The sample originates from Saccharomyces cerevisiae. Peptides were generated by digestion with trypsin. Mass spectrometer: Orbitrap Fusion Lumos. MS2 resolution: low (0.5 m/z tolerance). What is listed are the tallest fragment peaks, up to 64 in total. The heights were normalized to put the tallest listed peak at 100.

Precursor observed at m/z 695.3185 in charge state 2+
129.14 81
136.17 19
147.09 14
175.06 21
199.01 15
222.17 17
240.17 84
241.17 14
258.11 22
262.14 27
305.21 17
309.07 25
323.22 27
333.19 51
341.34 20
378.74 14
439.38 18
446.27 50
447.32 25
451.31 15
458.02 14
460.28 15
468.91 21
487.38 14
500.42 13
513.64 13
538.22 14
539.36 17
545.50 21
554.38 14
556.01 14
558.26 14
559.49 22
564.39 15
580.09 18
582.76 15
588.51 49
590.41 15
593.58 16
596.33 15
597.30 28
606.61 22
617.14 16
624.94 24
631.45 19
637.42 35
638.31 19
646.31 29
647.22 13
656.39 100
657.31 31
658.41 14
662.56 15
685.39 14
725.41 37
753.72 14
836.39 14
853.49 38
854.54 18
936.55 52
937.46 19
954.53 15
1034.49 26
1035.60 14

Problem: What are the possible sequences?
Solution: EKT[Phospho]QS[Phospho]PILASR
Certainty: confident, 99%
Could also be: none found

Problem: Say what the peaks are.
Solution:
m/z 656.39: y_6+
m/z 240.17: b_2-H2O+
m/z 333.19: y_3+
m/z 446.27: y_4+
m/z 853.49: y_8-H3PO4+
m/z 725.41: y_7-H3PO4+
m/z 657.31: y_6+ isotope
m/z 646.31: p-H3PO4++
m/z 262.14: y_2+
m/z 1034.49: y_9-H3PO4+
m/z 258.11: b_2+
m/z 559.49: y_5+ or b_10-H3PO4++
m/z 175.06: y_1+
m/z 854.54: y_8-H3PO4+ isotope
m/z 1035.60: y_9-H3PO4+ isotope

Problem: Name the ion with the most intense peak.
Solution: The ion y_6+ accounts for m/z 656.39: the last 6 residues (PILASR), charge 1+.

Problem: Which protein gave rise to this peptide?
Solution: Protein HOS4 (HOS4, P40480), residues 686 to 696.

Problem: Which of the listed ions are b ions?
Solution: b2.